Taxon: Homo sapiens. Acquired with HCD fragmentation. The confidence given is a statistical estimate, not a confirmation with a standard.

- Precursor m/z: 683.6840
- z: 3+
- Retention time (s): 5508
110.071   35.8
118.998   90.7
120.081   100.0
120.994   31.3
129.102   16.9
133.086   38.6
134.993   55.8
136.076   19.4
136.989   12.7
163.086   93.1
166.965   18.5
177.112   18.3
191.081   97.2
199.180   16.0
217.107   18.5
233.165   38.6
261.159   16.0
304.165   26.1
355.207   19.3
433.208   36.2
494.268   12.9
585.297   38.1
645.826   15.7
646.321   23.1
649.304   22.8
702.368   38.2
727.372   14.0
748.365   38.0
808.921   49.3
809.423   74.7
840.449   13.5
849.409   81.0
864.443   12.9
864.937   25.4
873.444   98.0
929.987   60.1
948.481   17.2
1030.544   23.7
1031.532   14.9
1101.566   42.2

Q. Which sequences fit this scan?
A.
- [Carbamyl]-FLENVIRDAVTYTEHAK 99%

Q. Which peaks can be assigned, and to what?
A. [(120.081, "F immonium"), (873.444, "y15++"), (191.081, "b1"), (163.086, "a1"), (849.409, "y7"), (809.423, "y14++ iso1"), (929.987, "y16++"), (808.921, "y14++"), (1101.566, "b9"), (702.368, "y12++"), (585.297, "y5"), (748.365, "y6"), (433.208, "b3"), (110.071, "H immonium"), (304.165, "b2"), (864.937, "y15-NH3++"), (1030.544, "b8"), (646.321, "b5"), (136.076, "Y immonium"), (355.207, "y3"), (948.481, "y8"), (129.102, "y1-H2O"), (645.826, "y11++"), (864.443, "y15-H2O++")]

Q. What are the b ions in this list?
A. b1, b2, b3, b5, b8 and b9.

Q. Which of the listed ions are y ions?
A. y3, y5, y6, y7, y8, y11, y12, y14, y15 and y16.